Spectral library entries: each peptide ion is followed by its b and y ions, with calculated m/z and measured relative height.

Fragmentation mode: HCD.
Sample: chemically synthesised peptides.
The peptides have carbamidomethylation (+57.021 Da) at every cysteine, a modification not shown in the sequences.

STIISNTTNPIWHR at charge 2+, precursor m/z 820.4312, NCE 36
175.119	40	y1
189.087	24	b2
302.171	27	b3
312.178	25	y2
415.255	4	b4
498.257	29	y3
569.791	4	y9++
611.341	2	y4
708.394	65	y5
822.437	31	y6
923.485	38	y7
1024.532	31	y8
1138.575	38	y9
1225.607	100	y10
1338.691	25	y11

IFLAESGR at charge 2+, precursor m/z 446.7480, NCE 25
261.160	42	b2
316.672	4	y6++
319.172	5	y3
374.244	6	b3
390.206	3	y7++
448.215	13	y4
519.252	43	y5
632.336	100	y6
779.405	22	y7

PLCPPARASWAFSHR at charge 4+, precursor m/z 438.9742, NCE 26
156.593	6	y2++
175.119	18	y1
200.109	17	y3++
211.144	31	b2
273.643	30	y4++
309.161	6	y5++
312.178	21	y2
371.175	40	b3
399.210	100	y3
432.231	5	b8++
461.574	45	y12+++
475.747	18	b9++
481.236	3	y8++
514.918	32	y13+++
546.278	85	y4
568.787	29	b10++
604.306	49	b11++
617.315	18	y5
643.331	48	y11++
677.840	3	b12++
691.857	60	y12++
771.873	2	y13++
950.488	4	b9

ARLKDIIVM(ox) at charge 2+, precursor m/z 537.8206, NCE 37
166.053	100	y1
228.146	5	b2
265.122	61	y2
292.679	7	b5++
341.230	2	b3
349.221	20	b6++
378.206	2	y3
405.763	7	b7++
455.298	2	b8++
469.325	10	b4
584.352	98	b5
697.436	63	b6
810.520	49	b7
909.588	13	b8

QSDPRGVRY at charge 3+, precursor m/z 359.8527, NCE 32
182.081	2	y1
216.098	1	b2
321.154	2	b6++
325.690	3	y5++
331.125	3	b3
374.217	100	y6++
475.246	1	y8++
494.272	8	y4

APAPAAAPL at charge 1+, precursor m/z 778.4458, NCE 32
169.097	32	b2
229.155	39	y2
240.134	85	b3
300.192	12	y3
337.187	44	b4
408.224	63	b5
479.261	97	b6
539.319	25	y6
550.298	100	b7
610.356	7	y7

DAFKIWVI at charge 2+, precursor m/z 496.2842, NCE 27
132.102	100	y1
187.071	27	b2
231.170	15	y2
334.140	5	b3
381.203	11	b6++
462.235	9	b4
575.319	43	b5
658.429	8	y5
761.398	72	b6
805.497	20	y6
860.466	55	b7

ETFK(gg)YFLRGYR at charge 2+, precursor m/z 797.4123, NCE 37
175.119	100	y1
231.098	32	b2
338.182	10	y2
395.204	63	y3
600.314	20	b8++
608.833	12	y8++
682.367	31	y9++
732.891	55	y10++
783.367	14	b5
811.457	18	y6
974.521	19	y7
1199.621	79	b8
1216.659	18	y8
1256.642	13	b9
1419.706	15	b10

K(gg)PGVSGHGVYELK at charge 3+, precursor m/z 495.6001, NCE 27
147.113	20	y1
260.197	48	y2
340.198	11	b2
389.204	15	b7++
397.219	3	b3
417.714	13	b8++
423.229	10	y7++
451.740	4	y8++
467.249	16	b9++
495.256	18	y9++
544.790	5	y10++
548.780	16	b10++
552.303	10	y4
573.301	31	y11++
583.320	2	b5
613.302	68	b11++
621.828	100	y12++
640.341	11	b6
651.371	6	y5
669.844	10	b12++
708.393	41	y6
777.400	2	b7
845.452	4	y7
902.473	4	y8
933.490	3	b9
989.505	7	y9
1088.573	2	y10
1096.553	4	b10